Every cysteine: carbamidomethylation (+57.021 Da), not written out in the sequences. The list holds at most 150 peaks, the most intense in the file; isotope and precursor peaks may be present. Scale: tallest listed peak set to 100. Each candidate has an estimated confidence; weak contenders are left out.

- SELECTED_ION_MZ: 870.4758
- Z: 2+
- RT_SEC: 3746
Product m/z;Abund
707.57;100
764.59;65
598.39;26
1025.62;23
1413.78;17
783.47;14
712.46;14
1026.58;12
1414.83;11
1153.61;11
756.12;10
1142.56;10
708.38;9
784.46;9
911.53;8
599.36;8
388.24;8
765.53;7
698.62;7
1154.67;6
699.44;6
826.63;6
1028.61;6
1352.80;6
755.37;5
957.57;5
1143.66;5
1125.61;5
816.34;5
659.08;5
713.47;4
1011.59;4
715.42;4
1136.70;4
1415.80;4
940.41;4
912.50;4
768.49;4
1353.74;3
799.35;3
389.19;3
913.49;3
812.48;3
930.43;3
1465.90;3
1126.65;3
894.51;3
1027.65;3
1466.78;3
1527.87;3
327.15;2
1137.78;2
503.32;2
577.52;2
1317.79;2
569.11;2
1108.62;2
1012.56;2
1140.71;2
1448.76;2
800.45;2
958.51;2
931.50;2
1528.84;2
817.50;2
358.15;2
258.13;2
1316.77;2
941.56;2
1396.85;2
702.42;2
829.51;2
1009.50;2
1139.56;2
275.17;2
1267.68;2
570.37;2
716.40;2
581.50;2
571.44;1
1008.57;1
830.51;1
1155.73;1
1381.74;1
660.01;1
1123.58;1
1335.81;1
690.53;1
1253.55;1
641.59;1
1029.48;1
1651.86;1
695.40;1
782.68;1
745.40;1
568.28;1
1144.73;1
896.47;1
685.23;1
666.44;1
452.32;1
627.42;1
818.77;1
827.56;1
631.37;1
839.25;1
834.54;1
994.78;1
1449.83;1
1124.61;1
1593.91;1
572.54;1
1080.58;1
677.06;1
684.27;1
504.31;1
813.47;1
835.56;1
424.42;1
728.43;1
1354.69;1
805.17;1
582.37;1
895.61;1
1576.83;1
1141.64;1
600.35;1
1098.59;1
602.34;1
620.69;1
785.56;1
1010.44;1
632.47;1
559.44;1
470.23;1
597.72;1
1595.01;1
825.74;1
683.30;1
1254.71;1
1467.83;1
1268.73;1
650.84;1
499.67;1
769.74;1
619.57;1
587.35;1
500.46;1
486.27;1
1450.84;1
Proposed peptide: VINPYQNQANPILQK
Confidence in the match: 99%
Lower-ranked matches: none in contention
Calculated mass: 1738.9366 Da | Error: +0.2 ppm | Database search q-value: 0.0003 | Protein match: L-ribulose-5-phosphate 4-epimerase (araD, Q600L6) | Protein positions: 209-223 | Protein's organism: Mesomycoplasma hyopneumoniae | Order taken from the database: V1-I2, P11-I12, Q14-K15
Fragment ions:
* 327.15 = b3
* 388.24 = y3
* 577.52 = y10++
* 598.39 = y5
* 599.36 = y5 isotope
* 659.08 = y11++
* 707.57 = y12++
* 712.46 = y6
* 713.47 = y6 isotope
* 715.42 = b6
* 716.40 = b6 isotope
* 764.59 = y13++
* 783.47 = y7
* 784.46 = y7 isotope
* 812.48 = b7-NH3
* 813.47 = b7-NH3 isotope
* 894.51 = y8-NH3
* 895.61 = y8-NH3 isotope
* 911.53 = y8
* 912.50 = y8 isotope
* 940.41 = b8-NH3
* 941.56 = b8-NH3 isotope
* 957.57 = b8
* 958.51 = b8 isotope
* 1011.59 = b9-NH3
* 1012.56 = b9-NH3 isotope
* 1025.62 = y9
* 1026.58 = y9 isotope
* 1028.61 = b9
* 1029.48 = b9 isotope
* 1125.61 = b10-NH3
* 1126.65 = b10-NH3 isotope
* 1136.70 = y10-NH3
* 1137.78 = y10-NH3 isotope
* 1142.56 = b10
* 1143.66 = b10 isotope
* 1153.61 = y10
* 1154.67 = y10 isotope
* 1352.80 = b12
* 1353.74 = b12 isotope
* 1413.78 = y12
* 1414.83 = y12 isotope
* 1448.76 = b13-NH3
* 1449.83 = b13-NH3 isotope
* 1465.90 = b13
* 1466.78 = b13 isotope
* 1527.87 = y13
* 1528.84 = y13 isotope

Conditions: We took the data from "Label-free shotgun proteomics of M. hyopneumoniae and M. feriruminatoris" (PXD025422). The study covers Mesomycoplasma hyopneumoniae 232 and Mycoplasma feriruminatoris. Conditions of this sample: strain: 232; material: cells; medium: Hayflick medium without glucose with 0.5% sodium pyruvate; time: 48 h growth. Proteolysis was carried out with trypsin. Note that the data were acquired on LTQ Orbitrap Velos with CID fragmentation. The fragment scans are low resolution (about ±0.5 m/z).